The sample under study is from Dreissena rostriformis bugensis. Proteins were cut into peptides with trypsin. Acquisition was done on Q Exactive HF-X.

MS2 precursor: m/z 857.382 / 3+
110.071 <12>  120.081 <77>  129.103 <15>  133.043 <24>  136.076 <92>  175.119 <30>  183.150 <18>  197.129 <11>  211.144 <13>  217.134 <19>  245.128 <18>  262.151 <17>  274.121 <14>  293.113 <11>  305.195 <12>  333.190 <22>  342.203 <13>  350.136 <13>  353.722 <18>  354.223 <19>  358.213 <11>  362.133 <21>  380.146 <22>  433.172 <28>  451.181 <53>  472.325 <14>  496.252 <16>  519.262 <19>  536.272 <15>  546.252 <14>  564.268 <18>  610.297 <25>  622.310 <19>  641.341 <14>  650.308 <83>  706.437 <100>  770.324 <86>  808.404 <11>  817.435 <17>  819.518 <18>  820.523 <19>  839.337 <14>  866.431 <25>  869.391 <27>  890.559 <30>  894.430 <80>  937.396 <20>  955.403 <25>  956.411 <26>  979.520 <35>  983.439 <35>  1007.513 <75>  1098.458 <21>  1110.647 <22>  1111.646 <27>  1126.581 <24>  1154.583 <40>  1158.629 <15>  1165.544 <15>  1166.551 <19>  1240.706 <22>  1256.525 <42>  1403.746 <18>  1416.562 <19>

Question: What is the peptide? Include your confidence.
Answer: {"RFNTMPFLFC(cam)GTDNVC(cam)NYASR": "very high"}

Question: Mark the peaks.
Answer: y1 at 175.119; y2 at 262.151; y3 at 333.190; y4 at 496.252; y5 at 610.297; y6 at 770.324; y7 at 869.391; y8 at 983.439; y9 at 1098.458; y11 at 1256.525; y12 at 1416.562; b4 at 519.262; b5 at 650.308; b7 at 894.430; b8 at 1007.513; b9 at 1154.583; y2-NH3 at 245.128; a5 at 622.310; a7 at 866.431; a8 at 979.520; a9 at 1126.581; PFL internal at 358.213; imm. F at 120.081; imm. C(cam) at 133.043; imm. Y at 136.076

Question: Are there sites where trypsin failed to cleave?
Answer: The missed-cleavage count is 1, with no cut after R1.

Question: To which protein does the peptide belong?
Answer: Collagen IV NC1 domain-containing protein (DPMN_136098, A0A9D4G366, Dreissena polymorpha), residues 1332 to 1352.